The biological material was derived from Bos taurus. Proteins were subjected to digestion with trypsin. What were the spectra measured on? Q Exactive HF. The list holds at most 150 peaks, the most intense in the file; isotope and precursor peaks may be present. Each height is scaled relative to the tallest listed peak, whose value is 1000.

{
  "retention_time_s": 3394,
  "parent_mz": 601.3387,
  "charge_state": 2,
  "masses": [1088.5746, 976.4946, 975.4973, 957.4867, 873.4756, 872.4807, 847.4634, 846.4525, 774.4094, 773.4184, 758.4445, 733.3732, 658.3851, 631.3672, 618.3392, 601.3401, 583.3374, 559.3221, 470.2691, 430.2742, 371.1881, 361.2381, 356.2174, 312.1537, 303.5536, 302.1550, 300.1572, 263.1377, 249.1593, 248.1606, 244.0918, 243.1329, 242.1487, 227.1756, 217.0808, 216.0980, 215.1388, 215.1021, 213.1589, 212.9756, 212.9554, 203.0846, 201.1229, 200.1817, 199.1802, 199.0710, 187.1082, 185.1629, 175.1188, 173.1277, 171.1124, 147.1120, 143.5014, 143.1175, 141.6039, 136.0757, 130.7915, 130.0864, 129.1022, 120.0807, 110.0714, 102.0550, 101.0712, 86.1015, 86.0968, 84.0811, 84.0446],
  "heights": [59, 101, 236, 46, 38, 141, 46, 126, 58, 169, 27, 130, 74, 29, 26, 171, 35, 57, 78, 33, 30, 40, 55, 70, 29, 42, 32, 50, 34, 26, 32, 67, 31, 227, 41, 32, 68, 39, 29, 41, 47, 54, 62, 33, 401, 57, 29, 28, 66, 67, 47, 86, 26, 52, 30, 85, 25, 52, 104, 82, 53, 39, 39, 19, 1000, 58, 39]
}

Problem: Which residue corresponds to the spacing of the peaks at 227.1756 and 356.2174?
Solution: The peaks are 129.0418 apart, matching glutamate (E) with residue mass 129.0426.

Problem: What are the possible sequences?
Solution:
#1 ILELDQELTK, probability 99%

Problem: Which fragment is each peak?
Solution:
  86.0968 Imm-L/I
  199.1802 a2
  975.4973 y8
  227.1756 b2
  733.3732 y6
  846.4525 y7
  129.1022 y1-H2O
  976.4946 y8 iso1
  147.1120 y1
  215.1388 int LT
  243.1329 int LE
  1088.5746 y9
  84.0811 Imm-K-NH3
  356.2174 b3
  130.0864 y1-NH3
  957.4867 y8-H2O
  847.4634 y7 iso1
  361.2381 y3
  101.0712 Imm-Q
  84.0446 Imm-E-H2O
  102.0550 Imm-E
  200.1817 a2 iso1
  244.0918 int DQ
  216.0980 int DQ-CO
  371.1881 int QEL
  618.3392 y5
  248.1606 y2
Probable co-eluting peptide: ESIVDVEGVVR [z=2] - y1 175.1188, b2 217.0808, y4 430.2742, y5 559.3221, y6 658.3851, y8 872.4807